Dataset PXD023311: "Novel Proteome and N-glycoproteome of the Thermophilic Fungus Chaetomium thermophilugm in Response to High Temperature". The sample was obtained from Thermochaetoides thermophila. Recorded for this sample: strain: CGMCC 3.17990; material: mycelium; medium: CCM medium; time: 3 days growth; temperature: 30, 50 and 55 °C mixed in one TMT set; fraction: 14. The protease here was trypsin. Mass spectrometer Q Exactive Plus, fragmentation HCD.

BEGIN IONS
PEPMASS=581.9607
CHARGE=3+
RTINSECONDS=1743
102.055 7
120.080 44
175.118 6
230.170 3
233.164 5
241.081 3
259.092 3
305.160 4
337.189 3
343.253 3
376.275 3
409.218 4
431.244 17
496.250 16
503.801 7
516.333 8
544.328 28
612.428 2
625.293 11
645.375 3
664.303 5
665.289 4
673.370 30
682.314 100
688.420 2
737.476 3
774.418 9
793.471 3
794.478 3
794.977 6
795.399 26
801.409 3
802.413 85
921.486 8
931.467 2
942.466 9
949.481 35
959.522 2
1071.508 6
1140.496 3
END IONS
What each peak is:
mz,ion
175.118,y1
409.218,y3
496.250,y4
625.293,y5
682.314,y6
795.399,y7
942.466,y8
1071.508,y9
431.244,b2
544.328,b3
673.370,b4
802.413,b5
949.481,b6
305.160,y2-NH3
664.303,y6-H2O
665.289,y6-NH3
931.467,b6-H2O
516.333,a3
645.375,a4
774.418,a5
921.486,a6
241.081,int EE-H2O
259.092,int EE
102.055,E immonium
120.080,F immonium
230.170,tag ion
Top hit: (+229.16)-SNIEEFIGESSFR
Confidence: 0.99
Modified residues: a TMT 6/10/11-plex tag on the N-terminus
Molecular formula: C74[13C]4H119N18[15N]O26
Error: -4.3 ppm
Taxon: Chaetomium thermophilum
Stretches of unproven order: S1-N2, S11-F12